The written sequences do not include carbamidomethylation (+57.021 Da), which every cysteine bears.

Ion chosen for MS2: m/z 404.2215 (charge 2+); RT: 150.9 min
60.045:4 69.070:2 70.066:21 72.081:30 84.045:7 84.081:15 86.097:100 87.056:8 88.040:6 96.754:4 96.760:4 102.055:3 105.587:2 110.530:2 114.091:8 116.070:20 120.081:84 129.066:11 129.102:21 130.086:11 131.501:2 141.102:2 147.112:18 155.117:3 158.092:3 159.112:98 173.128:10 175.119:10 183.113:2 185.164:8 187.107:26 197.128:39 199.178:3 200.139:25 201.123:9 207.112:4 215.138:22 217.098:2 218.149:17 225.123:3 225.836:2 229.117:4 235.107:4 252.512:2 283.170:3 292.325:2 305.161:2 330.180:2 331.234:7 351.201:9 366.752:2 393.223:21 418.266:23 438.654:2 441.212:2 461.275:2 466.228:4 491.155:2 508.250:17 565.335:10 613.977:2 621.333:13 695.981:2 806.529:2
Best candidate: SVIDAFR (fairly confident)
Monoisotopic mass: 806.4287 Da; Share of listed intensity explained: 53%; From protein: MHD domain-containing protein (TRIADDRAFT_64000, B3RZ74); Protein positions: 27-33
Annotated peaks:
y1+	175.119
y3+	393.223
y4+	508.250
y5+	621.333
b2+	187.107
y1-NH3+	158.092
y2-NH3+	305.161
a1+	60.045
a2+	159.112
internal ID-CO	201.123
internal ID	229.117
imm. V	72.081
imm. L/I	86.097
imm. D	88.040
imm. F	120.081

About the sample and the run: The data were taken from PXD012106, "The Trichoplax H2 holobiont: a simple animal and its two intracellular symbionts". Taxon: Trichoplax sp. H2. The sample: material: whole animals. Proteolysis was carried out with trypsin. Fragment spectra were generated by HCD and measured on Q Exactive.